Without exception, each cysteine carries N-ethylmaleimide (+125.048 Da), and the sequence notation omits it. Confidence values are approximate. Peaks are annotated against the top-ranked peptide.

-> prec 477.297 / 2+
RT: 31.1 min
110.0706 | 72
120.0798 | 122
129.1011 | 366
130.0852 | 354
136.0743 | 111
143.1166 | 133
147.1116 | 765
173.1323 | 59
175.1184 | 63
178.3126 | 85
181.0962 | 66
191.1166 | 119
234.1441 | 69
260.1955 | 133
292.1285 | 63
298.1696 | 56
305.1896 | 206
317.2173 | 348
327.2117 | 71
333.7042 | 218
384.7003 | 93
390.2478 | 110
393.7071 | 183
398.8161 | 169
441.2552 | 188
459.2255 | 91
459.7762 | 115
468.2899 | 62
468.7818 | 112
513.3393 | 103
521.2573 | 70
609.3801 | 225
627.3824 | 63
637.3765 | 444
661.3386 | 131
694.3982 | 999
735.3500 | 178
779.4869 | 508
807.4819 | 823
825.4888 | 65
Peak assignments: y1 (147.11), y2 (260.20), y3 (317.22), y5 (513.34), y6 (627.38), b3 (327.21), b4 (441.26), b6 (637.38), b7 (694.40), b8 (807.48), y1-H2O (129.10), y1-NH3 (130.09), a2 (143.12), a6 (609.38), a8 (779.49), prec-H2O²⁺ (468.29), prec-NH3²⁺ (468.78)
Assignment: GLRNPVGIK (0.99)
Theoretical neutral mass: 952.5818 Da
Matched intensity: 69%
Bonds covered: 5 of 8
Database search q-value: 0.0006
Neutral mass: 952.579 Da

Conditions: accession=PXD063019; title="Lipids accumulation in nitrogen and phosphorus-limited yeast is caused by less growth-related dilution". Species in the dataset: Yarrowia lipolytica and Rhodotorula toruloides. Conditions of this sample: strain: IFO0880; material: cells; method: label-free data-dependent acquisition, Orbitrap Fusion Lumos. The protease here was trypsin. Peptides were fragmented with HCD.